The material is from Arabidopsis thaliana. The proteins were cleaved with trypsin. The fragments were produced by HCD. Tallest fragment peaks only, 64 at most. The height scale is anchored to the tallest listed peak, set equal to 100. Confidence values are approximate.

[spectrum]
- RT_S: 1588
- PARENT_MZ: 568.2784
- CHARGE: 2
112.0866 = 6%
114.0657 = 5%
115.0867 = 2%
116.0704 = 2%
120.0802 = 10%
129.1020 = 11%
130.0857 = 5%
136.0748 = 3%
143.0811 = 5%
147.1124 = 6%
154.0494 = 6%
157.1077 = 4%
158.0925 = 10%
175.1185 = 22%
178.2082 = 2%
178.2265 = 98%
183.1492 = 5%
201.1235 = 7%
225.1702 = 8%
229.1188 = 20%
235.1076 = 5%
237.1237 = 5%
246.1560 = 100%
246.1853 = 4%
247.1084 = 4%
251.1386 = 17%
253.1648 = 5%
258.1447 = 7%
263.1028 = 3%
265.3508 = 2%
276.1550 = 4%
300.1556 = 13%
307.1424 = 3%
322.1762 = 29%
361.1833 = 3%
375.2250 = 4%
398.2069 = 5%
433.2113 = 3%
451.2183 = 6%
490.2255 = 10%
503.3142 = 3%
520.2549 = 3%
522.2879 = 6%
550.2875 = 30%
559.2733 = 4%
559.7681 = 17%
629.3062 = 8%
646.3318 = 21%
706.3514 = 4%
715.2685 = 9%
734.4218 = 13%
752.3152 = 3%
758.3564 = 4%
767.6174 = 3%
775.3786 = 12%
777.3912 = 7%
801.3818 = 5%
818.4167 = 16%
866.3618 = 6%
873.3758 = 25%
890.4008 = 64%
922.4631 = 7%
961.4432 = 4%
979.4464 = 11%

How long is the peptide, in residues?
Number of residues: 9.

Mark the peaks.
- y1 +R, 175.12
- y2 +A, 246.16
- y3 +D, 361.18
- y4 +E, 490.23
- y6 +FD, 752.32
- y7 +N, 866.36
- y8 +L, 979.45
- b5, 646.33
- b6 +E, 775.38
- b7 +D, 890.40
- b8 +A, 961.44
- y1-H2O, 157.11
- y1-NH3, 158.09
- b2-NH3, 253.16
- b5-NH3, 629.31
- b7-NH3, 873.38
- prec-H2O^2+, 559.27
- prec-NH3^2+, 559.77
- internal-FD-CO, 235.11
- internal-FD, 263.10
- immonium R-NH3, 112.09
- immonium F, 120.08

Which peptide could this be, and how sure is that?
RLNFDEDAR (0.99)

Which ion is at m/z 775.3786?
The m/z 775.3786 peak is b6, meaning the first 6 residues (RLNFDE), charge 1+.

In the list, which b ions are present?
b5, b6, b7 and b8.

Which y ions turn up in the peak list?
y1, y2, y3, y4, y6, y7 and y8.